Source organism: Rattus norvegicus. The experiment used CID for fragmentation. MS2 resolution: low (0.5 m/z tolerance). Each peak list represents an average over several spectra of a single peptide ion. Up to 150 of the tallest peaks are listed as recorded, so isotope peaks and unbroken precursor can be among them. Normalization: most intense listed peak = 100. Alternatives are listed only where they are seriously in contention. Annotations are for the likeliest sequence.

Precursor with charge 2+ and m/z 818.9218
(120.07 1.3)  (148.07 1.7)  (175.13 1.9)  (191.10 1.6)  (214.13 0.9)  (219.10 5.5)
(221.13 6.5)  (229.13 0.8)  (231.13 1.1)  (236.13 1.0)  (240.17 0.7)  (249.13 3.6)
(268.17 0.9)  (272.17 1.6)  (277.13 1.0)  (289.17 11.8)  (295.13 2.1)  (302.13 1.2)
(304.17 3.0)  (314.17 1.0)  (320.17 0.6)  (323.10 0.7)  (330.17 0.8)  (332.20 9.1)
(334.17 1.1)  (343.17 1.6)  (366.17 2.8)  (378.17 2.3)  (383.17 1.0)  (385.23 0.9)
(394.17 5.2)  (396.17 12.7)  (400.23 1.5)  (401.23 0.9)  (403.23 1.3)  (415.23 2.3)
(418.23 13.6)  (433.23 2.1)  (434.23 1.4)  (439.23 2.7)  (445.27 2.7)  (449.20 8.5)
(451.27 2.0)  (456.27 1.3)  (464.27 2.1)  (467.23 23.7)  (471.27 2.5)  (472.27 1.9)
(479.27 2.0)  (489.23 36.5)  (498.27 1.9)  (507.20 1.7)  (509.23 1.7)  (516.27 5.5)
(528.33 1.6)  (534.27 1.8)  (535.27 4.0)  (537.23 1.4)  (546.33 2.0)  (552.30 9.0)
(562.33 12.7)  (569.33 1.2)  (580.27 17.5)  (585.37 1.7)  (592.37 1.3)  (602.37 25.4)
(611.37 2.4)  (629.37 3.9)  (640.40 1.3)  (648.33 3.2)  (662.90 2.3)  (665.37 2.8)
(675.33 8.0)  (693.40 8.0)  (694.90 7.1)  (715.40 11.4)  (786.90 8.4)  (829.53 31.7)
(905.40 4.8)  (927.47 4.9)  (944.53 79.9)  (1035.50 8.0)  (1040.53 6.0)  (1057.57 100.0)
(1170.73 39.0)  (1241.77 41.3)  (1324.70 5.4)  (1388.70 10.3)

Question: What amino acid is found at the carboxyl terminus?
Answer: Arginine, written R.

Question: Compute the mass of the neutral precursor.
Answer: Applying (m/z − 1.00728) × 2 yields 1635.829 Da.

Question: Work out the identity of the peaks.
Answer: 175.13 (y1 +R) | 289.17 (y2 +N) | 418.23 (y3 +E) | 489.23 (y4 +A) | 602.37 (y5 +L) | 715.40 (y6 +L) | 829.53 (y7 +N) | 415.23 (y7++) | 944.53 (y8 +D) | 1057.57 (y9 +L) | 1170.73 (y10 +L) | 1241.77 (y11 +A) | 1388.70 (y12 +M(+15.99)) | 694.90 (y12++) | 249.13 (b2 +TF) | 396.17 (b3 +M(+15.99)) | 467.23 (b4 +A) | 580.27 (b5 +L) | 693.40 (b6 +L) | 1035.50 (b9 +DNL) | 471.27 (y4-H2O) | 927.47 (y8-NH3) | 1040.53 (y9-NH3) | 378.17 (b3-H2O) | 449.20 (b4-H2O) | 562.33 (b5-H2O) | 675.33 (b6-H2O) | 905.40 (b8-NH3) | 221.13 (a2) | 439.23 (a4) | 552.30 (a5) | 665.37 (a6)

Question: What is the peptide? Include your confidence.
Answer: {"TFM(+15.99)ALLDNLLAENR": "99%"}